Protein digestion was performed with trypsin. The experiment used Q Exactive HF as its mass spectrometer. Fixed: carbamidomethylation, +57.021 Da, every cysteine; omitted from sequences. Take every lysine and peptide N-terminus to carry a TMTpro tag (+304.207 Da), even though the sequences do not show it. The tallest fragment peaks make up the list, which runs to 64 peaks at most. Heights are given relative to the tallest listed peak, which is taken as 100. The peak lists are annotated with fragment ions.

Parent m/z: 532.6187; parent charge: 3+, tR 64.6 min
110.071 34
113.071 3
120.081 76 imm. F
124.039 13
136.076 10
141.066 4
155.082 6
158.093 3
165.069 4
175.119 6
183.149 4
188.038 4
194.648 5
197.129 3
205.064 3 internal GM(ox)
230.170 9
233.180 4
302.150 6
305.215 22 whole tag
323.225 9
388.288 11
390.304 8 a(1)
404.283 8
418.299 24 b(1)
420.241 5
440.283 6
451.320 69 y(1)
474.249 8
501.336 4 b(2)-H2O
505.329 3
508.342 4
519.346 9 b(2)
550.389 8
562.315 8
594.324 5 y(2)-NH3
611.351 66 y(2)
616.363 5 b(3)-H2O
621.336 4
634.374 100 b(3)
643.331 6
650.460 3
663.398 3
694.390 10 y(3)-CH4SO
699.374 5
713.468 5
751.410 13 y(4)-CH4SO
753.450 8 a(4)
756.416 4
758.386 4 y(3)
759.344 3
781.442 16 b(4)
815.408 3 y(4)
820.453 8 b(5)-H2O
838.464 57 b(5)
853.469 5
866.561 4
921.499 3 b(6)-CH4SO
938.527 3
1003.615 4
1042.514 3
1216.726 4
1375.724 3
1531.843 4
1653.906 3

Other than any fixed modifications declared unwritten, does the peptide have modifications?
Yes, this peptide has oxidation on M6.

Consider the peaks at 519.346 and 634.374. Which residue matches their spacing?
Difference 115.028, in line with aspartate (D) (residue mass 115.027).

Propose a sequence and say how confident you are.
ITDFGM(ox)CK (99%)

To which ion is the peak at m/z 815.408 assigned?
What appears at m/z 815.408 is y(4), namely the last 4 residues (GMCK), charge 1+.

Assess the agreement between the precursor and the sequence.
m/z calculated: 532.6188. Resulting error: -0.1 ppm.

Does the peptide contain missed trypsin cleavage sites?
Zero.

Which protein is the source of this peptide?
Protein kinase C gamma type (Prkcg, P63319), residues 496 to 503.